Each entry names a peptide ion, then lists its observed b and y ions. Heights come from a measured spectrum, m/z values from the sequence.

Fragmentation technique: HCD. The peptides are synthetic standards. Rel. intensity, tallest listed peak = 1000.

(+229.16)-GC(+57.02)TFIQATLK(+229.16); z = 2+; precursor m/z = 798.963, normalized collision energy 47
287.192 (460) b1, 376.276 (1000) y1, 447.222 (630) b2, 489.360 (330) y2, 548.270 (770) b3,
590.407 (100) y3, 661.445 (120) y4, 695.338 (660) b4, 789.503 (40) y5, 808.422 (200) b5,
936.481 (150) b6, 1007.518 (50) b7

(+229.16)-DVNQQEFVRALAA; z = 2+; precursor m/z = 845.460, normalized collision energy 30
161.092 (60) y2, 274.176 (20) y3, 345.197 (900) b1, 444.266 (420) b2, 501.314 (210) y5,
558.308 (270) b3, 600.383 (100) y6, 673.357 (680) b9²⁺, 686.367 (310) b4, 708.875 (340) b10²⁺,
747.451 (360) y7, 765.417 (980) b11²⁺, 800.936 (1000) b12²⁺, 814.426 (220) b5, 876.494 (140) y8,
943.468 (370) b6, 1004.552 (120) y9, 1090.537 (150) b7, 1132.611 (100) y10, 1189.605 (90) b8,
1246.654 (220) y11, 1345.722 (240) y12

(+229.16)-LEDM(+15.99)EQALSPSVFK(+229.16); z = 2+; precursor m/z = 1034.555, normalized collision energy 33
343.254 (300) b1, 376.276 (760) y1, 472.297 (260) b2, 523.344 (640) y2, 587.324 (890) b3,
622.413 (160) y3, 709.445 (40) y4, 734.359 (30) b4, 806.497 (1000) y5, 863.402 (40) b5,
893.529 (620) y6, 991.460 (120) b6, 1006.613 (230) y7, 1062.497 (110) b7, 1077.651 (190) y8,
1175.582 (110) b8, 1205.709 (90) y9, 1262.614 (110) b9

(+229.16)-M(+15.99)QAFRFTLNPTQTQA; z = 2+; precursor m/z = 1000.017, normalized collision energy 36
218.114 (974) y2, 319.161 (872) y3, 377.206 (487) b1, 447.220 (282) y4, 505.264 (282) b2,
564.297 (103) b7²⁺, 576.301 (231) b3, 620.839 (128) b8²⁺, 645.320 (1000) y6, 677.861 (539) b9²⁺,
726.387 (128) b10²⁺, 759.363 (128) y7, 776.911 (231) b11²⁺, 840.940 (205) b12²⁺, 872.447 (51) y8,
879.471 (103) b5, 891.464 (77) b13²⁺, 955.493 (51) b14²⁺, 1240.671 (51) b8, 1276.664 (103) y11,
1354.714 (179) b9, 1423.733 (154) y12, 1494.770 (128) y13, 1622.828 (103) y14, 1781.921 (77) b13

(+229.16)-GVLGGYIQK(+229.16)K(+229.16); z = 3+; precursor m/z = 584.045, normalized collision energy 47
287.192 (960) b1, 367.270 (30) y2²⁺, 376.276 (640) y1, 386.260 (1000) b2, 431.300 (70) y3²⁺,
487.842 (50) y4²⁺, 499.344 (320) b3, 556.366 (250) b4, 569.373 (20) y5²⁺, 597.884 (30) y6²⁺,
613.387 (540) b5, 626.395 (80) y7²⁺, 682.937 (70) y8²⁺, 733.534 (90) y2, 776.450 (430) b6,
889.534 (150) b7, 974.676 (30) y4, 1017.593 (90) b8, 1194.761 (20) y6, 1251.782 (50) y7,
1364.867 (20) y8

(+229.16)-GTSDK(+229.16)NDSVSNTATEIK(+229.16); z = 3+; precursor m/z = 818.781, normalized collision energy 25
376.276 (310) y1, 489.360 (180) y2, 588.817 (1000) b7²⁺, 590.298 (180) b4, 618.402 (90) y3,
632.333 (130) b8²⁺, 681.867 (230) b9²⁺, 719.450 (300) y4, 782.404 (250) b11²⁺, 790.487 (180) y5,
832.928 (410) b12²⁺, 868.447 (340) b13²⁺, 891.535 (90) y6, 918.971 (100) b14²⁺, 933.023 (450) y13²⁺,
983.492 (310) b15²⁺, 1040.034 (160) b16²⁺, 1092.610 (160) y8, 1278.710 (180) y10

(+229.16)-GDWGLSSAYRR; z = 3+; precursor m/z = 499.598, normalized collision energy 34
175.119 (340) y1, 247.645 (10) y3²⁺, 283.164 (50) y4²⁺, 287.192 (20) b1, 326.680 (80) y5²⁺,
370.196 (160) y6²⁺, 402.219 (490) b2, 426.738 (50) y7²⁺, 455.249 (50) y8²⁺, 548.288 (1000) y9²⁺,
565.320 (40) y4, 588.298 (70) b3, 605.802 (20) y10²⁺, 645.319 (810) b4, 652.353 (100) y5,
661.838 (200) b10²⁺, 739.385 (100) y6, 758.403 (160) b5, 845.435 (40) b6, 1003.505 (20) b8

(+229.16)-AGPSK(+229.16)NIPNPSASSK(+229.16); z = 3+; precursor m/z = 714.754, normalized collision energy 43
301.207 (230) b1, 358.229 (160) b2, 376.276 (220) y1, 403.234 (40) y6²⁺, 450.289 (180) b5²⁺,
455.282 (20) b3, 463.308 (210) y2, 507.311 (1000) b6²⁺, 542.314 (50) b4, 550.340 (460) y3,
563.853 (250) b7²⁺, 612.379 (20) b8²⁺, 621.377 (190) y4, 669.401 (160) b9²⁺, 708.409 (130) y5,
761.443 (10) b11²⁺, 805.462 (380) y6, 899.571 (30) b5, 919.505 (50) y7, 921.528 (10) y14²⁺,
1013.614 (130) b6, 1016.557 (170) y8, 1126.698 (30) b7, 1129.641 (10) y9, 1337.794 (10) b9

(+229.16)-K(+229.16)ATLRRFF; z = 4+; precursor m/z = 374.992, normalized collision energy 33
166.086 (200) y1, 294.218 (320) b1²⁺, 313.155 (70) y2, 329.736 (580) b2²⁺, 343.571 (240) b5³⁺,
369.724 (30) y5²⁺, 380.260 (1000) b3²⁺, 395.605 (410) b6³⁺, 420.248 (20) y6²⁺, 436.802 (130) b4²⁺,
444.627 (70) b7³⁺, 455.767 (150) y7²⁺, 469.256 (130) y3, 514.853 (90) b5²⁺

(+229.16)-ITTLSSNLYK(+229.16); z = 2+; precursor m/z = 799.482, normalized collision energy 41
343.254 (1000) b1, 376.276 (1000) y1, 444.302 (650) b2, 539.339 (710) y2, 545.350 (770) b3,
652.423 (330) y3, 658.434 (440) b4, 745.466 (330) b5, 766.466 (150) y4, 832.498 (160) b6,
853.498 (210) y5, 940.530 (290) y6, 946.541 (430) b7, 1053.614 (90) y7, 1059.625 (120) b8,
1154.662 (80) y8, 1222.688 (40) b9, 1255.710 (130) y9

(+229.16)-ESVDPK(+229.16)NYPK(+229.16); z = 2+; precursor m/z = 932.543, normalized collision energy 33
359.213 (50) b1, 376.276 (30) y1, 446.245 (30) b2, 473.328 (190) y2, 545.313 (50) b3,
602.876 (1000) y6²⁺, 614.851 (30) b7²⁺, 636.392 (40) y3, 660.340 (570) b4, 696.382 (50) b8²⁺,
744.909 (10) b9²⁺, 750.435 (30) y4, 753.440 (50) y9²⁺, 1114.651 (30) b6, 1204.745 (390) y6,
1228.694 (40) b7, 1319.772 (30) y7, 1391.757 (40) b8

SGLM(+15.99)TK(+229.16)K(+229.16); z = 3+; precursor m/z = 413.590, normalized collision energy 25
145.061 (50) b2, 258.145 (170) b3, 367.270 (260) y2²⁺, 376.276 (310) y1, 405.180 (110) b4,
417.794 (950) y3²⁺, 432.247 (20) b6²⁺, 491.312 (1000) y4²⁺, 547.854 (110) y5²⁺, 576.365 (50) y6²⁺

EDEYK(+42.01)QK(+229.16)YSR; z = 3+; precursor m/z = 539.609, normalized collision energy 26
175.119 (230) y1, 245.077 (50) b2, 262.151 (170) y2, 374.119 (40) b3, 391.740 (420) y4²⁺,
425.214 (240) y3, 455.769 (1000) y5²⁺, 540.822 (720) y6²⁺, 622.353 (380) y7²⁺, 686.875 (240) y8²⁺,
744.388 (90) y9²⁺

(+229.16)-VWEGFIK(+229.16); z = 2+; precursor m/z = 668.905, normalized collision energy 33
329.239 (1000) b1, 376.276 (500) y1, 489.360 (170) y2, 515.318 (190) b2, 636.428 (80) y3,
644.361 (330) b3, 693.450 (420) y4, 701.382 (90) b4, 822.492 (170) y5, 848.450 (110) b5,
961.534 (80) b6, 1008.572 (350) y6